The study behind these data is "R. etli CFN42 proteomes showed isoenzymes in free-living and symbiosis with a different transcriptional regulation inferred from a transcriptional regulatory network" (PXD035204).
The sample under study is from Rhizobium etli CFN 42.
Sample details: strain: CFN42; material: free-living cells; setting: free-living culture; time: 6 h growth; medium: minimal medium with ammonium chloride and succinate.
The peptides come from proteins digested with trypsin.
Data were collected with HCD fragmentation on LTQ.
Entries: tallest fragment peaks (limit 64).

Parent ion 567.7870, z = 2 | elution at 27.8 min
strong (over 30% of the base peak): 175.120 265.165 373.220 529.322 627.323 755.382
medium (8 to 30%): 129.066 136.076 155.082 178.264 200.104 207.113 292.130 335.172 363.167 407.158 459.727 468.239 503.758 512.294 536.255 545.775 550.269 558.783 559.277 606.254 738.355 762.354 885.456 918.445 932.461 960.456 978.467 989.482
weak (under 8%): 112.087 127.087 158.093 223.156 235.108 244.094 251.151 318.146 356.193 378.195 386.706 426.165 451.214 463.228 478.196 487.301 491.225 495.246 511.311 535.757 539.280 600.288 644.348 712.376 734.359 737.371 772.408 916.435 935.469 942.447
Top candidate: GAAYQDRPTR
Confidence: 0.99
Modified residues: none
Error: +1.5 ppm
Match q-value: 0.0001
Protein match: Hypothetical conserved protein (RHE_PF00117, Q2JZH6)
Protein's organism: Rhizobium etli
Peak annotations: {"y1 +R": 175.120, "y3 +PT": 373.220, "y4 +R": 529.322, "y5 +D": 644.348, "y6 +Q": 772.408, "y6(2+)": 386.706, "y7 +Y": 935.469, "y7(2+)": 468.239, "y8(2+) +A": 503.758, "y9(2+) +A": 539.280, "b2 +GA": 129.066, "b3 +A": 200.104, "b4 +Y": 363.167, "b5 +Q": 491.225, "b6 +D": 606.254, "b7 +R": 762.354, "b9 +PT": 960.456, "y1-NH3": 158.093, "y3-NH3": 356.193, "y4-H2O": 511.311, "y4-NH3": 512.294, "y5-NH3": 627.323, "y6-NH3": 755.382, "y6-NH3(2+)": 378.195, "y7-NH3": 918.445, "y7-NH3(2+)": 459.727, "y8-NH3": 989.482, "y8-NH3(2+)": 495.246, "b9-H2O": 942.447, "a4": 335.172, "a5": 463.228, "a7": 734.359, "a9": 932.461, "prec-H2O(2+)": 558.783, "prec-NH3(2+)": 559.277, "internal AY-CO": 207.113, "internal AY": 235.108, "internal QD": 244.094, "internal YQ": 292.130, "internal YQD": 407.158, "internal AYQD": 478.196, "Imm-R-NH3": 112.087, "Imm-Y": 136.076}